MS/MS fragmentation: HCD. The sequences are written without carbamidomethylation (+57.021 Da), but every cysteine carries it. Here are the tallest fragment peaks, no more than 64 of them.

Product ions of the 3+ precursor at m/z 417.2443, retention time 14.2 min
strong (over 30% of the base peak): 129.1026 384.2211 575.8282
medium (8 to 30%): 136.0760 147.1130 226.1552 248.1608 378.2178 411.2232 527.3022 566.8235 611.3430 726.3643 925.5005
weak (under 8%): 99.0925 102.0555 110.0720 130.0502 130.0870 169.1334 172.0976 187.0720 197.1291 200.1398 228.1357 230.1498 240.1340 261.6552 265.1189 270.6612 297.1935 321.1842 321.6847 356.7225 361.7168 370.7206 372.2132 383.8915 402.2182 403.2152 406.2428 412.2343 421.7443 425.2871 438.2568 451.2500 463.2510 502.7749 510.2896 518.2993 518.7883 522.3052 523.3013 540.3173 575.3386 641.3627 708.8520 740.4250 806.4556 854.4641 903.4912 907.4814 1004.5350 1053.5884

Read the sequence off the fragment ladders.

Charge 3+ and m/z 417.2443 put the neutral mass of the precursor at 1248.711 Da.

The y series is read from the C-terminus and starts from water plus a proton (19.018):
y1 147.1130: +128.0952 = K
y2 248.1608: +101.0478 = T
y3 411.2232: +163.0624 = Y
y4 510.2896: +99.0664 = V
y5 611.3430: +101.0534 = T
y6 726.3643: +115.0213 = D
y7 854.4641: +128.0998 = K
y8 925.5005: +71.0364 = A
y9 1053.5884: +128.0879 = K
From the last y ion to the whole peptide (MH+): 196.13 = perhaps P + V (order unknown)

Series: b; read from: N-terminus; start: a proton (1.007):
b2 197.1291: +196.1218 = perhaps P + V (order unknown)
b? 740.4250: +543.2959 = an unresolved gap

Combined: [196.1218 Da]KAKDTVYTK. These steps give only the mass of each gap.

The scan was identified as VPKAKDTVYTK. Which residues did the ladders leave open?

Gap 196.1218 -> VP (196.121)
Its calculated mass is 1248.708 Da, and the precursor gives 1248.711.

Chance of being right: 99%
Fragment ions: y_10^2+ = 575.8282, y_1-18 = 129.1026, y_10^3+ = 384.2211, y_9^2+ = 527.3022, y_8 = 925.5005, y_1 = 147.1130, int(PK) = 226.1552, y_3 = 411.2232, y_2 = 248.1608, y_6 = 726.3643, y_10-18^2+ = 566.8235, imm(Y) = 136.0760, y_5 = 611.3430, y_1-17 = 130.0870, b_7 = 740.4250, a_2 = 169.1334, y_8^2+ = 463.2510, y_7 = 854.4641, y_4 = 510.2896, int(PKA) = 297.1935, b_7^2+ = 370.7206, b_2 = 197.1291, y_2-18 = 230.1498, y_8-18 = 907.4814, int(PKAK) = 425.2871, y_9-17^2+ = 518.7883, int(PKAKDT) = 641.3627, y_9-18^2+ = 518.2993, int(PKAKD) = 540.3173, b_7-18^2+ = 361.7168, y_9 = 1053.5884, int(YT) = 265.1189, int(KA) = 200.1398